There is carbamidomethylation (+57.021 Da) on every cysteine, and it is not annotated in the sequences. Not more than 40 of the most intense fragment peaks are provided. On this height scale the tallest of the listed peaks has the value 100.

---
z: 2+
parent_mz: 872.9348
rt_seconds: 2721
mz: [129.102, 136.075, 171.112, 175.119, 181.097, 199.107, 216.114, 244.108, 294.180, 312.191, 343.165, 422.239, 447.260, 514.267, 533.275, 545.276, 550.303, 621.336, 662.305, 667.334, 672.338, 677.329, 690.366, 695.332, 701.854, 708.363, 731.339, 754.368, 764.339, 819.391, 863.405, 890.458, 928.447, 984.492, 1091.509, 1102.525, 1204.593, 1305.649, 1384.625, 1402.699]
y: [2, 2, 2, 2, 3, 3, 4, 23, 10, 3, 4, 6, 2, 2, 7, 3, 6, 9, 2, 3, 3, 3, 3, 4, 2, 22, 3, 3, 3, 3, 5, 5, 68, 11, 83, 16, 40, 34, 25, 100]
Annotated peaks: 294.180 = y2 +FK; 422.239 = y4 +GA; 550.303 = y5 +Q; 621.336 = y6 +A; 708.363 = y7 +S; 928.447 = y9 +GY; 1091.509 = y10 +Y; 1204.593 = y11 +L; 1305.649 = y12 +T; 1402.699 = y13 +P; 701.854 = y13++; 244.108 = b2 +GW; 129.102 = y1-H2O; 533.275 = y5-NH3; 690.366 = y7-H2O; 216.114 = a2; 171.112 = internal-PT-CO; 181.097 = internal-PT-H2O; 199.107 = internal-PT; 312.191 = internal-PTL; 136.075 = imm Y
Matches:
  GWVPTLYGYSAQGAFK (very high)
Mods: none
Molecular formula: C84H117N19O22
Calculated monoisotopic mass: 1743.8621 Da
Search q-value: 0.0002
From protein: Mitochondrial phosphate carrier protein (PPAR00522_LOCUS16904, A0A7S0V9K2)
Location: 108-123
Measured neutral mass: 1743.855 Da

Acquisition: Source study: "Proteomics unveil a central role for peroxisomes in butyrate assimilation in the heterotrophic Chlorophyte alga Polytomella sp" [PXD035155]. The analysed material came from Polytomella sp. SAG 198.80. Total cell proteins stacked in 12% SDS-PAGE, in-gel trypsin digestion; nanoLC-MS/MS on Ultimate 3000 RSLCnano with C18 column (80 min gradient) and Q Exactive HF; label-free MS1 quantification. Conditions of this sample: strain: SAG 198.80; material: cells; medium: HBP medium with butyrate (1 gC/L); time: exponential growth phase. Enzymatic digestion was performed using trypsin. Instrument = Q Exactive HF.